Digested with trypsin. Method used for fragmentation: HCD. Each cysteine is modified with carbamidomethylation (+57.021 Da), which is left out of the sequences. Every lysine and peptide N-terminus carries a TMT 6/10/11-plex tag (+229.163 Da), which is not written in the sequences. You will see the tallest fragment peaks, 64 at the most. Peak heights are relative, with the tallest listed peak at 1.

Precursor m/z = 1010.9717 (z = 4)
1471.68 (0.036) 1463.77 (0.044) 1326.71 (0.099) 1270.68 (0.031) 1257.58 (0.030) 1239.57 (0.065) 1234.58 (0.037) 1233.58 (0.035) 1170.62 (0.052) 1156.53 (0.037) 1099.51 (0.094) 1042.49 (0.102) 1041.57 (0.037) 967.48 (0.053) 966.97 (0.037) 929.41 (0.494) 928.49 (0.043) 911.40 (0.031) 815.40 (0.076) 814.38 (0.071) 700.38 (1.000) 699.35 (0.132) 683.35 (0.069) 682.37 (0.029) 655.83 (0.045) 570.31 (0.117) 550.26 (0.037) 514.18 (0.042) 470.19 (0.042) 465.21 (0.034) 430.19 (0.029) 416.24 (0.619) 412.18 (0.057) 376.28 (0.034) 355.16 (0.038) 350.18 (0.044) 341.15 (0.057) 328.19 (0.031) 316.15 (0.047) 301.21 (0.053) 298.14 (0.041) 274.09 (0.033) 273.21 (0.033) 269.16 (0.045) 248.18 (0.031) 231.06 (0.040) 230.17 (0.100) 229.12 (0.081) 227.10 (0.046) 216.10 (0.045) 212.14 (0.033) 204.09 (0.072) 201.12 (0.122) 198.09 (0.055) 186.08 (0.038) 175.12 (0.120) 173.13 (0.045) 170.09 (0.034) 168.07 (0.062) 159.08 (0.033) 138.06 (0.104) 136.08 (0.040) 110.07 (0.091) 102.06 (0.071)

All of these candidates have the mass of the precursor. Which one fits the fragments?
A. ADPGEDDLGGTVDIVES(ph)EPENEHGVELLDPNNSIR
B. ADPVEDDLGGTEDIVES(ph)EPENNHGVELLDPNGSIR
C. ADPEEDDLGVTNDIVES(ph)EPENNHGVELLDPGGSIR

Select A (ADPGEDDLGGTVDIVES(ph)EPENEHGVELLDPNNSIR). Count the b and y ions that match: 20 for A, 3 for B and 6 for C.

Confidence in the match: fairly high
Fragment assignments: 700.38 (y6), 416.24 (b2), 929.41 (b7), 699.35 (b5), 201.12 (internal-TV), 175.12 (y1), 570.31 (b4), 1042.49 (b8), 230.17 (whole tag), 1326.71 (y12), 1099.51 (b9), 110.07 (imm. H), 229.12 (internal-DL), 815.40 (y7), 814.38 (b6), 102.06 (imm. E), 683.35 (y6-NH3), 1239.57 (b11-H2O), 341.15 (internal-PEN), 198.09 (internal-GGT-H2O), 301.21 (b1), 967.48 (y17++ iso1), 1170.62 (y10), 316.15 (internal-TVD), 227.10 (internal-EP), 173.13 (internal-TV-CO), 216.10 (internal-GGT), 1463.77 (y13), 928.49 (y8), 470.19 (internal-EPEN), 514.18 (internal-PGEDD), 298.14 (internal-TVD-H2O), 231.06 (internal-DD), 966.97 (y17++), 1156.53 (b10), 1041.57 (y9), 1471.68 (b13), 159.08 (internal-GT), 273.21 (a1), 911.40 (b7-H2O), 328.19 (internal-VDI), 1257.58 (b11), 682.37 (y6-H2O)